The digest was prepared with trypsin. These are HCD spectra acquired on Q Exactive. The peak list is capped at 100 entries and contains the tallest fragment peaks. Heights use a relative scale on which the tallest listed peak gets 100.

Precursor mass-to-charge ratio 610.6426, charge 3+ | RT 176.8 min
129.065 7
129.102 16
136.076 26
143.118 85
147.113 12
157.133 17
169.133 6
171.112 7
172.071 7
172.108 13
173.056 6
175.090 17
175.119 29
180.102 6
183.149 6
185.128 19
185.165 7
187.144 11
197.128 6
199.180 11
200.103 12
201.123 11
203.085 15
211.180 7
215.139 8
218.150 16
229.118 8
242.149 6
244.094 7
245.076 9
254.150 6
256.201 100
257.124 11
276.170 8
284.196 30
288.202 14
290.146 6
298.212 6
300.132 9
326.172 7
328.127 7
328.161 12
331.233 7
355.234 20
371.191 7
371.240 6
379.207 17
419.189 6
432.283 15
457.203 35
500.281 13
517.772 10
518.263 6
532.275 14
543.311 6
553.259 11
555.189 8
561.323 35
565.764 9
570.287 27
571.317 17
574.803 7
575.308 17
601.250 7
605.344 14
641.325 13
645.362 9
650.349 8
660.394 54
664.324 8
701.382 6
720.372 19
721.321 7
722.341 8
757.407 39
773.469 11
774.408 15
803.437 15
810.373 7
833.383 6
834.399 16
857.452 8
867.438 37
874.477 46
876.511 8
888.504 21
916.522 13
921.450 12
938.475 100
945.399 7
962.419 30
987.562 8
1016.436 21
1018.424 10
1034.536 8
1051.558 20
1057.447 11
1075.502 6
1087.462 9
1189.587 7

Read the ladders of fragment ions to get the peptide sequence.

The 3+ precursor at m/z 610.6426 corresponds to a neutral mass of 1828.906 Da.

y fragments, read from the C-terminus, starting with one water and one proton (19.018):
y1 147.113: +128.095 = K
y2 218.150: +71.037 = A
y3 331.233: +113.083 = L/I
y4 432.283: +101.050 = T
y5 561.323: +129.040 = E
y6 660.394: +99.071 = V
y7 773.469: +113.075 = L/I
y8 888.504: +115.035 = D
y? 1189.587: +301.083 = residues not identified by this step
How far from the last y ion to MH+? 640.33 = residues not identified by this step

Stepping through the b ions from the N-terminus, beginning from a proton (1.007):
b1 129.065: +128.058 = A with the terminal +57.02
b2 200.103: +71.038 = A
b3 257.124: +57.021 = G
b4 328.161: +71.037 = A
b5 457.203: +129.042 = E
b6 570.287: +113.084 = L/I
b7 641.325: +71.038 = A
b? 1057.447: +416.122 = residues not identified by this step

Together the steps give [Carbamidomethyl]-AAGAELA[301.083]DLVETLAK, with each open stretch written as its mass. L stands for leucine or isoleucine, which have the same mass.

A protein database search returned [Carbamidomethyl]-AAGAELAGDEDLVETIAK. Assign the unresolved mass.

301.083 Da is GDE, whose residues add up to 301.091.
Peptide mass: 1828.905 Da (calculated).

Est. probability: 0.85
Peak labels: y6 660.39 | y5 561.32 | b5 457.20 | b6 570.29 | y8 888.50 | y1-H2O 129.10 | y2 218.15 | y4 432.28 | b7 641.33 | a2 172.11 | b4 328.16 | b2 200.10 | y1 147.11 | y2-NH3 201.12 | b11 1057.45 | b3 257.12 | y7 773.47 | b1 129.07 | y11 1189.59 | internal AGD 244.09 | internal GAEL 371.19 | y3 331.23 | y5-H2O 543.31 | internal LAG 242.15